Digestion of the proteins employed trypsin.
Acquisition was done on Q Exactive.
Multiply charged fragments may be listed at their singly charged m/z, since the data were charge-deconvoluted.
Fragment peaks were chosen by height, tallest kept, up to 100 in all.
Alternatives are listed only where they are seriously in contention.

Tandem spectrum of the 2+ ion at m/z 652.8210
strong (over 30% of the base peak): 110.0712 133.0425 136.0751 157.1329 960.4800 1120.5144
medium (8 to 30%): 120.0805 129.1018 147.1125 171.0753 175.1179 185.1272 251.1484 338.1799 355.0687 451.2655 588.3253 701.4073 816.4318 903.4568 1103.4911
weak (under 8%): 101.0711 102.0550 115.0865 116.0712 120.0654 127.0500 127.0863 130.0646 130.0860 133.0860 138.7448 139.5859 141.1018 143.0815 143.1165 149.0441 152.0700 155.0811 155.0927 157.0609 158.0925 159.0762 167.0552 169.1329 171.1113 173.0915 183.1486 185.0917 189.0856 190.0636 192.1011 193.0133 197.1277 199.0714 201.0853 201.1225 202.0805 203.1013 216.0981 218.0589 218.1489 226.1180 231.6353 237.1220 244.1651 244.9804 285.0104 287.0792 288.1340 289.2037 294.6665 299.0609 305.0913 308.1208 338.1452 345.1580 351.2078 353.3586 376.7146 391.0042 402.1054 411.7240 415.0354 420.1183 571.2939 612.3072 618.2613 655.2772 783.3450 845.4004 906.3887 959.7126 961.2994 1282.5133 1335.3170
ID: AIC(+57.02)GSDLHLYR
Conf.: secure
Modifications: carbamidomethylation on C3
Elemental formula: C56H89N17O17S
Precursor error: -5.3 ppm
Cleavages seen: 9 of 10
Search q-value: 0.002
Termini: one end was not made by the enzyme
Residues whose order the peaks leave open: A1-I2
What each peak is: 157.1329 [a2] | 1120.5144 [y9] | 133.0425 [imm C(cam)] | 110.0712 [imm H] | 960.4800 [y8] | 136.0751 [imm Y] | 701.4073 [y5] | 1103.4911 [y9-NH3] | 588.3253 [y4] | 175.1179 [y1] | 338.1799 [y2] | 185.1272 [b2] | 451.2655 [y3] | 251.1484 [internal LH] | 903.4568 [y7] | 816.4318 [y6] | 305.0913 [internal C(+57.02)GS] | 218.0589 [internal C(+57.02)G] | 420.1183 [internal C(+57.02)GSD] | 571.2939 [y4-NH3] | 190.0636 [internal C(+57.02)G-CO] | 158.0925 [y1-NH3] | 345.1580 [b3] | 287.0792 [internal C(+57.02)GS-H2O] | 351.2078 [y5++]